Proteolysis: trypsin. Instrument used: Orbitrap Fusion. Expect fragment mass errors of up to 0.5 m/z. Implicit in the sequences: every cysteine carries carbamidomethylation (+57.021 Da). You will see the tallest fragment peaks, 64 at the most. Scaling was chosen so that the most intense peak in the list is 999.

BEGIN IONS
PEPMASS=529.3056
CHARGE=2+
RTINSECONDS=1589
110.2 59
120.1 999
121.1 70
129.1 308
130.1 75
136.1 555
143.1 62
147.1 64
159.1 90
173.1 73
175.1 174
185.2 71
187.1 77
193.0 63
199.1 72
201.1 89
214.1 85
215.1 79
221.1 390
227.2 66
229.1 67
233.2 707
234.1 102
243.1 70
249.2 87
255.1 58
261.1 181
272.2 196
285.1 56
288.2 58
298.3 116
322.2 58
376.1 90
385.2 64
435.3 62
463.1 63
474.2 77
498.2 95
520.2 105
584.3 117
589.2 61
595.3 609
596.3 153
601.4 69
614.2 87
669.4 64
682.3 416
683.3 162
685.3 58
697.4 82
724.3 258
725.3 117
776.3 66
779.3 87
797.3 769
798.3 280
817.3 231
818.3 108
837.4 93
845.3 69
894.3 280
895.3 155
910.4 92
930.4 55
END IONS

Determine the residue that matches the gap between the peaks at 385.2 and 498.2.
Delta = 113.0; match: leucine or isoleucine (L/I) (residue mass 113.1).

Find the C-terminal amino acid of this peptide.
Arginine, symbol R.

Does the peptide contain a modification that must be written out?
No, there is none to report.

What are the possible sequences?
1) FLDSPLLPR (almost certain, 99%)

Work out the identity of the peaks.
- y1, 175.1
- a2, 233.2
- b2-H2O, 243.1
- y2-NH3, 255.1
- b2, 261.1
- y2, 272.2
- y5++, 298.3
- b3, 376.1
- y3, 385.2
- b4, 463.1
- y4, 498.2
- precursor-H2O++, 520.2
- y5, 595.3
- y5 isotope, 596.3
- y6, 682.3
- y6 isotope, 683.3
- y7-H2O, 779.3
- y7, 797.3
- y7 isotope, 798.3
- y8, 910.4

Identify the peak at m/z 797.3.
It is y7 at m/z 797.3: the last 7 residues (DSPLLPR), charge 1+.

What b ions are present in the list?
b2, b3 and b4.

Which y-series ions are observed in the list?
y1, y2, y3, y4, y5, y6, y7 and y8.

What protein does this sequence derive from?
LD05057p (Tasp1, Q9VUX9, Drosophila melanogaster), residues 286 to 294.